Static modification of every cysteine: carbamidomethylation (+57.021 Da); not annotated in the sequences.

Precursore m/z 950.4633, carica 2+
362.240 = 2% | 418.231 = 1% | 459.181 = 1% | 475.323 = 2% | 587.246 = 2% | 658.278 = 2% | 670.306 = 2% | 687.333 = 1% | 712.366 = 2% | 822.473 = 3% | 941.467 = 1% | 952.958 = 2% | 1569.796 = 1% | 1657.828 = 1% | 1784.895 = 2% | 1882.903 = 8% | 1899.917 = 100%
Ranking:
  DQSQQAYQEAFEISKK | high
Formula: C82H126N22O30 | Calculated mass: 1898.9010 Da | Precursor error: +5.8 ppm | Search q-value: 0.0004 | From protein: 14-3-3 protein zeta/delta (YWHAZ, P63104) | Position in protein: 143-158 | Stretches of unproven order: Q2-S3, Y7-E9, A10-E12, S14-K16
Fragment assignments: 362.240 [y3] | 459.181 [b4] | 475.323 [y4] | 587.246 [b5] | 658.278 [b6] | 712.366 [y12-H2O++] | 822.473 [y7] | 941.467 [precursor-H2O++] | 1569.796 [y13] | 1784.895 [y15] | 1899.917 [precursor]

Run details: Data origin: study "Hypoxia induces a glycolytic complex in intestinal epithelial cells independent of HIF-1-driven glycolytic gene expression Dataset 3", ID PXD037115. Derived from Homo sapiens. Proteins were proteolysed with trypsin. Mass spectrometer used: Q Exactive. Multiply charged fragments may be listed at their singly charged m/z, since the data were charge-deconvoluted.